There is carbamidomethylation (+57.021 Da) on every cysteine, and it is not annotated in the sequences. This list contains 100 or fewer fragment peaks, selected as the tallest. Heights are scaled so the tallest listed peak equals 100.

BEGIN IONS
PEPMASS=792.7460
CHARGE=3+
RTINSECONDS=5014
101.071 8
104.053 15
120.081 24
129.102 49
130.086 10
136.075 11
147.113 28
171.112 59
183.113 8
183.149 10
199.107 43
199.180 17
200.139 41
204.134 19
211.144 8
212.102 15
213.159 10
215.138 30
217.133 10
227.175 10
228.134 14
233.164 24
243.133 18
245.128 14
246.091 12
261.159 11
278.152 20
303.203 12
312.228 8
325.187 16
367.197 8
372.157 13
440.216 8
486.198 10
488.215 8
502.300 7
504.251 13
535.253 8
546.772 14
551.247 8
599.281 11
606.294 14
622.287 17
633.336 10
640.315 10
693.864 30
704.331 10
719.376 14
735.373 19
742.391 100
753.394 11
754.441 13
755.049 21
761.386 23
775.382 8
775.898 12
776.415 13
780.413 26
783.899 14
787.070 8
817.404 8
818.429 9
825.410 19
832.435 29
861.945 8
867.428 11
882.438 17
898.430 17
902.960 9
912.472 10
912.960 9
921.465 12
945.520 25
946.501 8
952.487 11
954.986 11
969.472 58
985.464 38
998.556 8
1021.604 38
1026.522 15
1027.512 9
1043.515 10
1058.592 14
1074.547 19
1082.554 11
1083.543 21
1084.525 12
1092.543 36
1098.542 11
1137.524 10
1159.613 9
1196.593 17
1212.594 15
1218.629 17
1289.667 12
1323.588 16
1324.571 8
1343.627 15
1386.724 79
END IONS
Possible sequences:
1. LPNLDTYPEIKPQYVTPEMK [99%]
Modifications: none
Elemental formula: C109H170N24O33S
Precursor mass error: +3.3 ppm
Matched intensity: 22%
Labelled peaks: 101.071 = imm Q, 104.053 = imm M, 129.102 = y1-18, 130.086 = y1-17, 136.075 = imm Y, 147.113 = y1, 183.149 = a2, 211.144 = b2, 278.152 = y2, 325.187 = b3, 504.251 = y4, 546.772 = y9^2, 755.049 = y19^3, 780.413 = y13^2, 787.070 = precursor-17^3, 817.404 = b7, 861.945 = y14^2, 867.428 = y7, 912.472 = y15^2, 1026.522 = y17^2, 1043.515 = b9, 1074.547 = y9-18, 1083.543 = y18^2, 1092.543 = y9
Another precursor seems to contribute: EIM[Oxidation]NLSYLAEQMK/2 at m/z 793.38, with 243.133 = b2, 535.253 = y4, 606.294 = y5, 704.331 = b6, 719.376 = y6, 882.438 = y7, 969.472 = y8, 1082.554 = y9, 1196.593 = y10, 1343.627 = y11

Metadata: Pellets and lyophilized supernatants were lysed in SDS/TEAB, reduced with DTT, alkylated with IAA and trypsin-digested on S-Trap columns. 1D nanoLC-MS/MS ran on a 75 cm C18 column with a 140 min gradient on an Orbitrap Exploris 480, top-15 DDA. The peptides result from digestion with trypsin. Fragmentation by HCD; spectra measured on Orbitrap Exploris 480.